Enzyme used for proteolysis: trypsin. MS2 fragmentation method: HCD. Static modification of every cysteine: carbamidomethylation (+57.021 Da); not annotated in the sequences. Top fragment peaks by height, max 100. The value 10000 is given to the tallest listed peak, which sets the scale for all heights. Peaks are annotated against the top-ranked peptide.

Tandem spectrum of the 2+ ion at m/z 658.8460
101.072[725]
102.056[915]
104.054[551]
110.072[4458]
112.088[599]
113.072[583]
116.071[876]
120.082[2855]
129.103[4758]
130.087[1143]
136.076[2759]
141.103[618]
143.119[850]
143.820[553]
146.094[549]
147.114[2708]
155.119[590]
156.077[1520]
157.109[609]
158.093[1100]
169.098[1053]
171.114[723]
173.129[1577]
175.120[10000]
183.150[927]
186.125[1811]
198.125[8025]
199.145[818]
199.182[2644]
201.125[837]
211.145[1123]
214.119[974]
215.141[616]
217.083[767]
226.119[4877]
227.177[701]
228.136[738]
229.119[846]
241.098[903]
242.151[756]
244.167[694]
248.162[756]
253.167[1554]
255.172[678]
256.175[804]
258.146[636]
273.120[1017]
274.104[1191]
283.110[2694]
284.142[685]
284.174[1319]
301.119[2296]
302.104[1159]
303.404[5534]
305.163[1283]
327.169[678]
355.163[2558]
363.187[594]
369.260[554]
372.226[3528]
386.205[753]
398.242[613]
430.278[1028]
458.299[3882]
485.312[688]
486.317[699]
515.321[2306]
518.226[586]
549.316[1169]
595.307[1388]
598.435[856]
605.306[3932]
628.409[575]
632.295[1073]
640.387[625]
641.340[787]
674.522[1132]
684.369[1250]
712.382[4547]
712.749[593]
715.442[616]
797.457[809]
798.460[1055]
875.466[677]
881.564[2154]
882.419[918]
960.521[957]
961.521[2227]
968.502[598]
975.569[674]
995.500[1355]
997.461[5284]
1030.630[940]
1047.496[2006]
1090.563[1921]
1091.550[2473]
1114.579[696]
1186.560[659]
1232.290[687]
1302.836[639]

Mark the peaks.
y1+ +R at 175.120, y5+ at 549.316, y6+ +Y at 712.382, y9+ +GYD at 1047.496, b5+ at 605.306, b8+ +YGG at 882.419, b9+ +I at 995.500, y1-H2O+ at 157.109, y1-NH3+ at 158.093, y2-NH3+ at 305.163, y10-NH3+ at 1186.560, b2-NH3+ at 253.167, internal GGI at 228.136, imm. R-NH3 at 112.088, imm. F at 120.082, imm. Y at 136.076

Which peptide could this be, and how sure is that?
LRGYDYGGIFR
Chance of being right: 99%
Runners-up: none